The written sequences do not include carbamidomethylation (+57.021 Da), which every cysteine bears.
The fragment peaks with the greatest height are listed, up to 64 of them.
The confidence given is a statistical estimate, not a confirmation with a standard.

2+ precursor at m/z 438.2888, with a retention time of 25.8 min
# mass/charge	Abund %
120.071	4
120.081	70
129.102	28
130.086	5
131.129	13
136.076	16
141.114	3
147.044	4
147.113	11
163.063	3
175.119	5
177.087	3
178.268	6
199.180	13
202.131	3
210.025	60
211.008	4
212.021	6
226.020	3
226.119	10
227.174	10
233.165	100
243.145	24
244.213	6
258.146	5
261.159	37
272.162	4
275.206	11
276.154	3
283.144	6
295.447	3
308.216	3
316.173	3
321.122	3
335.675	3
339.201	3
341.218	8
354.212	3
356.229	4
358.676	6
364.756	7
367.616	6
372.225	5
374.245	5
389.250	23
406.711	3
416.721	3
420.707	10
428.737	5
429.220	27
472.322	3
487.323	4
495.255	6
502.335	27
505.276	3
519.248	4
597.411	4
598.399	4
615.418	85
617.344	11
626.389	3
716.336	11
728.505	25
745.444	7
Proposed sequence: FLLINKK
Probability correct: 98%
Lower-ranked matches: none
PTMs: none
Molecular formula: C43H74N10O9
Mass error: -1.1 ppm
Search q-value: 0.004
Protein match: Solute carrier family 2, facilitated glucose transporter member 3 (Slc2a3, P32037)
Species: Mus musculus
Measured neutral mass: 874.563 Da
Order taken from the database: none
Peak labels: 233.17 is a2, 615.42 is y5, 120.08 is imm(F), 261.16 is b2, 129.10 is y1-18, 502.34 is y4, 728.51 is y6, 243.15 is b2-18, 389.25 is y3, 199.18 is internal-LL-28, 275.21 is y2, 147.11 is y1, 227.17 is internal-LL, 341.22 is internal-LIN, 364.76 is y6^2, 130.09 is y1-17, 374.25 is b3, 372.23 is y3-17, 598.40 is y5-17, 487.32 is b4, 356.23 is b3-18, 308.22 is y5^2

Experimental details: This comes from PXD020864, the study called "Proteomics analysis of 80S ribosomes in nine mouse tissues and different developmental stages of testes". The biological source of the sample is Mus musculus. The sample: material: testis; time: adult; extract: 80S ribosome (monosome) proteins. The protease here was trypsin. Mass spectrometer: Orbitrap Fusion Lumos. Fragmentation method: HCD.